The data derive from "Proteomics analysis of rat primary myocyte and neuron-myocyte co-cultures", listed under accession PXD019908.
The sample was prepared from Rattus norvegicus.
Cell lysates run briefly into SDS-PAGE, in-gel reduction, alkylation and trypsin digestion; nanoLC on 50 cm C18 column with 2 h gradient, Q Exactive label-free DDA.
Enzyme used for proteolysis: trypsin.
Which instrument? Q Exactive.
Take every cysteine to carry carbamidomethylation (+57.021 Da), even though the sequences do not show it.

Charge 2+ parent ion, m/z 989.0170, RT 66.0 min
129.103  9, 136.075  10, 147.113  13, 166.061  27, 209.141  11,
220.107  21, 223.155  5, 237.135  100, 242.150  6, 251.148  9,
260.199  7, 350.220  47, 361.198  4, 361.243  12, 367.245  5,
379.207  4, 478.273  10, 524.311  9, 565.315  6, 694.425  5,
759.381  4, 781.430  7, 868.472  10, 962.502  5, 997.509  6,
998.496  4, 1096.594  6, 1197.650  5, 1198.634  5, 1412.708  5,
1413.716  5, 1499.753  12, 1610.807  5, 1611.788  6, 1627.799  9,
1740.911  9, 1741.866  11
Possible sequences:
#1 VHIQSSQTVESSGLYTLK	firm
Modified residues: none; Mass error: -1.0 ppm; Explained intensity: 76%; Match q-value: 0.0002; Residues the ladder does not order: V1-H2, S6-Q7, G13-L14
Peak labels:
- b2, 237.135
- b3, 350.220
- y1, 147.113
- y14, 1499.753
- y3, 361.243
- a2, 209.141
- b4, 478.273
- imm(Y), 136.075
- y8, 868.472
- y16, 1740.911
- y15, 1627.799
- y4, 524.311
- y1-H2O, 129.103
- y2, 260.199
- y7, 781.430
- y9, 997.509
- y10, 1096.594
- internal-IQ, 242.150
- b5, 565.315
- y6, 694.425
- y15-NH3, 1610.807
- y13 13C, 1413.716
- y11, 1197.650
- b9-H2O, 962.502
- y13, 1412.708